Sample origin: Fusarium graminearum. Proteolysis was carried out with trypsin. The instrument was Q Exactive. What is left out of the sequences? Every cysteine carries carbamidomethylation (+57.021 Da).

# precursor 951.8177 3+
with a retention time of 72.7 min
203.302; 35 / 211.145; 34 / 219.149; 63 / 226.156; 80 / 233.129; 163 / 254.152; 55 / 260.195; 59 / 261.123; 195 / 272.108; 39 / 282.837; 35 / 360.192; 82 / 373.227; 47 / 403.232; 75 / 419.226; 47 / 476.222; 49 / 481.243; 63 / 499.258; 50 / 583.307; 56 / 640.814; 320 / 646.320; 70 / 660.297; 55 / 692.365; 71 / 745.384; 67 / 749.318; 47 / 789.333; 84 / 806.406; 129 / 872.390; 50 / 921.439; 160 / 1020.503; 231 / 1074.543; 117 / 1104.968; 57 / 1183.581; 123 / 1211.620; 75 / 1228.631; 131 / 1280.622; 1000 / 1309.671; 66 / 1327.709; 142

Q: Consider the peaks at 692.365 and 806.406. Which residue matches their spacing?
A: The observed gap, 114.041, agrees with the residue mass of asparagine (N), 114.043.

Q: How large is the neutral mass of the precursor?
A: Multiplying (m/z − 1.00728) by 3 gives a neutral mass of 2852.431 Da.

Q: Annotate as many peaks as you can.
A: 233.129 internal PY-CO; 254.152 internal PGV; 260.195 y(2); 261.123 internal PY; 360.192 internal VPY; 373.227 y(3)-H2O; 403.232 internal GVFV; 481.243 b(6)-H2O; 499.258 b(6); 640.814 y(11)^2; 646.320 b(7); 660.297 internal PYVDNA; 692.365 y(6); 745.384 b(8); 806.406 y(7); 921.439 y(8); 1020.503 y(9); 1074.543 b(11); 1183.581 y(10); 1228.631 b(13); 1280.622 y(11); 1309.671 b(14)-H2O; 1327.709 b(14)

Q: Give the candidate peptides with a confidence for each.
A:
#1 GVGEGVFVLDTPGVFVPYVDNAETMIK	confident, 99%

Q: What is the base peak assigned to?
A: m/z 1280.622 is due to y(11), that is, the last 11 residues (PYVDNAETMIK), charge 1+.

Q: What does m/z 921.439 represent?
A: The peak at m/z 921.439 is assigned to y(8), which represents the last 8 residues (DNAETMIK), charge 1+.

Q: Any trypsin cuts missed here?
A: There are none.

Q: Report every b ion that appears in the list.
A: b6, b7, b8, b11, b13 and b14.